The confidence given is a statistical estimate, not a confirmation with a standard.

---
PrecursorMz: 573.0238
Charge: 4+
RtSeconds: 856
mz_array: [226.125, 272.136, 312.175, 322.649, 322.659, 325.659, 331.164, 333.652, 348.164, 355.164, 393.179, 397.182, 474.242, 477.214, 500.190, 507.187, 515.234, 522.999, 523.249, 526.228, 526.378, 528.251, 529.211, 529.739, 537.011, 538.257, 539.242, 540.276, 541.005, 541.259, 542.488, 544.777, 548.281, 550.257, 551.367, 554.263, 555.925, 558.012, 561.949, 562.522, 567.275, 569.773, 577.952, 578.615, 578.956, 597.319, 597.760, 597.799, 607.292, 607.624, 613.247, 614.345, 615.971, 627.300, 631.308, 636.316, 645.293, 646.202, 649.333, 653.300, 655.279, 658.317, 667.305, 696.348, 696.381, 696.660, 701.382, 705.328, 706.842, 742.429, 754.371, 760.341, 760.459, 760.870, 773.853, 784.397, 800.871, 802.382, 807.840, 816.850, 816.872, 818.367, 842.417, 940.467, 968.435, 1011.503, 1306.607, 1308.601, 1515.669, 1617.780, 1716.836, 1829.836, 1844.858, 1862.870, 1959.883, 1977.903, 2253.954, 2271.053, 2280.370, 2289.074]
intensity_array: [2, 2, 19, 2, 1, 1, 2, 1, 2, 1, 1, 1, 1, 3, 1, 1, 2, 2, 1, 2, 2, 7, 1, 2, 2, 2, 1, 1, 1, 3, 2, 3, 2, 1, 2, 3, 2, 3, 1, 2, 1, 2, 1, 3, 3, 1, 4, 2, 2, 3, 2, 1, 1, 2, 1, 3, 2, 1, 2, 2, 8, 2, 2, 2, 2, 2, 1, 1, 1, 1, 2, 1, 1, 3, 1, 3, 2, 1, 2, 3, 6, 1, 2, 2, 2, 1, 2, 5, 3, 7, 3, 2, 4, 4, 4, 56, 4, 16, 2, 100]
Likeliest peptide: DRDREPYFDRPSNITDHR
Estimated confidence: almost certain, 99%
PTMs: none | Molecular formula: C96H145N33O33 | Theoretical neutral mass: 2288.0683 Da | Share of listed intensity explained: 57% | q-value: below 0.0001 | Protein match: YLP motif-containing protein 1 (Ylpm1, Q9R0I7) | Position in protein: 931-948 | Organism: Mus musculus | Measured neutral mass: 2288.066 Da
Fragment assignments:
312.175 → y2+
528.251 → y4+
842.417 → y7+
548.281 → y9++
760.870 → y12++
1617.780 → y13+
272.136 → b2+
597.760 → b9++
550.257 → b13+++
1862.870 → b15+
1977.903 → b16+
800.871 → y13-NH3++
526.228 → b4-NH3+
655.279 → b5-NH3+
667.305 → b10-NH3++
1844.858 → b15-H2O+
1959.883 → b16-H2O+
2289.074 → prec+

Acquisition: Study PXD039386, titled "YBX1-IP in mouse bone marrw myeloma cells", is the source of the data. Sampled organism(s): Mus musculus. Recorded for this sample: material: bone marrow myeloma cells; treatment: immunoprecipitation with anti-YBX1 antibody; extract: YBX1 immunoprecipitate, in-gel trypsin digest. Cleavage enzyme: trypsin. Spectra were acquired by CID fragmentation; the instrument was Q Exactive HF.